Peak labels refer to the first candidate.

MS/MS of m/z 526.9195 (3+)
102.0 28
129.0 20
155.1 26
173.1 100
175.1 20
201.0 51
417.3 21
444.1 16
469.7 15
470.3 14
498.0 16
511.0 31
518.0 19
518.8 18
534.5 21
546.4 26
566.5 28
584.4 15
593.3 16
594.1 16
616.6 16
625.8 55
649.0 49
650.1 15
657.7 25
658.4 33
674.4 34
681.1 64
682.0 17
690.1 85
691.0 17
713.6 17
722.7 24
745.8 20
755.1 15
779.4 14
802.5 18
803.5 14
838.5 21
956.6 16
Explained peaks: y1 +R at 175.1 | y3 +IE at 417.3 | y4 +E at 546.4 | y5 +Q at 674.4 | y6 +K at 802.5 | y8 2+ +AM[Oxidation] at 511.0 | y10 2+ +TQ at 625.8 | y11 2+ +E at 690.1 | b2 +AE at 201.0 | a2 at 173.1
Proposed sequence: AEETQAM[Oxidation]KQEIER
Confidence: very high, 99%
Mods: oxidation on M7
Formula: C63H107N19O26S
Precursor error: +0.7 ppm
Cleavages seen: 8 of 12
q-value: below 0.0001
Organism: Toxoplasma gondii
Neutral mass: 1577.737 Da
Order not fixed by the main ion series: A1-E2, T4-Q5, A6-M7, I11-E12

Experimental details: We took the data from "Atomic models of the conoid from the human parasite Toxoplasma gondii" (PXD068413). Origin (species): Toxoplasma gondii. The peptides come from proteins digested with trypsin. Run on Orbitrap Eclipse. The fragment scans are low resolution (about ±0.5 m/z).